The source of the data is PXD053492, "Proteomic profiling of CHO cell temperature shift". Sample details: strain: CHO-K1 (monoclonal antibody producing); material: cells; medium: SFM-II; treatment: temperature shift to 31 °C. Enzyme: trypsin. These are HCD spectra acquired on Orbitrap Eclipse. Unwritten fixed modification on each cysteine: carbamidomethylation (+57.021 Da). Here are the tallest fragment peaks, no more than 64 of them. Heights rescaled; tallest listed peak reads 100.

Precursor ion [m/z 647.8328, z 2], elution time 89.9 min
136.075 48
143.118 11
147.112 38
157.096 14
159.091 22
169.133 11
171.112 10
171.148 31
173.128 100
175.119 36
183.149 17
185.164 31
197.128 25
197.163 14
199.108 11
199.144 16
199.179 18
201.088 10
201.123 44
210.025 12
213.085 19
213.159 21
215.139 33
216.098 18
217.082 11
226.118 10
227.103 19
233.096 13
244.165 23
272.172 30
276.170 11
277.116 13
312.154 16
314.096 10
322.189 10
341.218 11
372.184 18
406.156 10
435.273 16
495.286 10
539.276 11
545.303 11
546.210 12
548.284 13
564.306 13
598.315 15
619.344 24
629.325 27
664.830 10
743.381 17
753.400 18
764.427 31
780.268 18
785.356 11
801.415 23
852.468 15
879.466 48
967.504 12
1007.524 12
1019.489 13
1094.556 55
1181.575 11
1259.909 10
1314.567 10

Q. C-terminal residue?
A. Arginine, symbol R.

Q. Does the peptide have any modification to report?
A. Modifications to report: none.

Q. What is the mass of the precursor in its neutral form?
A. 1293.651 Da, from (m/z − 1.00728) × 2.

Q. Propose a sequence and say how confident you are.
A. SLSQDSLELFR (0.99)

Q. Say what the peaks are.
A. {"173.128": "a2", "175.119": "y1", "201.123": "b2", "322.189": "y2", "435.273": "y3", "564.306": "y4", "764.427": "y6", "879.466": "y7", "1007.524": "y8", "1094.556": "y9"}

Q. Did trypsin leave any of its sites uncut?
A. No, none.

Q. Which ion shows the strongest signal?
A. The signal at m/z 173.128 corresponds to a2, namely the first 2 residues (SL), charge 1+, minus CO.

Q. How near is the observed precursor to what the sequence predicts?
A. The calculated m/z equals 647.8355; accordingly, the error equals -4.2 ppm.